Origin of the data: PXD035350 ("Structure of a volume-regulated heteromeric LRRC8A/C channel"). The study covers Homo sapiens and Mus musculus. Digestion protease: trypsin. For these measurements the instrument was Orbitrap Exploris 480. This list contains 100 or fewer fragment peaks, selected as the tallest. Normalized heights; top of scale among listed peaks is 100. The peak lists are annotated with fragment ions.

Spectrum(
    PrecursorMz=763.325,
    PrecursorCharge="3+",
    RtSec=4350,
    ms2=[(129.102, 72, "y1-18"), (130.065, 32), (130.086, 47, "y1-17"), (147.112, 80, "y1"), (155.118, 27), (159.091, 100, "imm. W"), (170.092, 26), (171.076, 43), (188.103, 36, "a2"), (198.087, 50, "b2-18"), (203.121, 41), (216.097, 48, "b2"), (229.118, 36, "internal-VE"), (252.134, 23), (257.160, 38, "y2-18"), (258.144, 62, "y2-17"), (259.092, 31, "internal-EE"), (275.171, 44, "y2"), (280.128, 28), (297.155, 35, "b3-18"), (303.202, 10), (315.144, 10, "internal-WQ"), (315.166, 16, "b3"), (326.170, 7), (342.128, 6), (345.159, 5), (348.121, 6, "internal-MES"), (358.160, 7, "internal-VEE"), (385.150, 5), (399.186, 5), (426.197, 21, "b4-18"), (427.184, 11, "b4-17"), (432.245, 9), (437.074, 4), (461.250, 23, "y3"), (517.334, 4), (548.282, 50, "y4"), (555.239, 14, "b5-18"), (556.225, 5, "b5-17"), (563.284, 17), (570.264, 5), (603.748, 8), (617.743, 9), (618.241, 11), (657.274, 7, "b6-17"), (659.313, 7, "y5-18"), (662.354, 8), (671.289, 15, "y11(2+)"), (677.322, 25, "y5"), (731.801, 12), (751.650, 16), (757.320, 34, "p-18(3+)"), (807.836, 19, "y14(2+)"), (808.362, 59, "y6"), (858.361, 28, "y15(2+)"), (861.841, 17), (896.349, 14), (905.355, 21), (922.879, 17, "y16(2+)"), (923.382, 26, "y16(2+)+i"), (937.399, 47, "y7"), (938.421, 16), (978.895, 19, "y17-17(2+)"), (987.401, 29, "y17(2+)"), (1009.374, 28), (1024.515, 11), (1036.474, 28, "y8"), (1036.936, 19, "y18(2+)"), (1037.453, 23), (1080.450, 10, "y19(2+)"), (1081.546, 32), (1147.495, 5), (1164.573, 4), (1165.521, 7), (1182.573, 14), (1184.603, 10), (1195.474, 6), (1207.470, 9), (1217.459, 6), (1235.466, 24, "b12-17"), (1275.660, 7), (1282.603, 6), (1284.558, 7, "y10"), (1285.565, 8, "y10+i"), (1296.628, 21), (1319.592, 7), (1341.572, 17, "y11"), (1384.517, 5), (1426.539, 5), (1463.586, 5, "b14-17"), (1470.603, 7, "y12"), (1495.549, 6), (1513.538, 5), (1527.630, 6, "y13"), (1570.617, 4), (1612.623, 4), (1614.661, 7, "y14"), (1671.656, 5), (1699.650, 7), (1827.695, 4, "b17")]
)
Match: QSVEETSGEGPEVEMESWQK with a sodium ion in place of a proton (+21.982 Da) (unlocalised), 90%
Species: Homo sapiens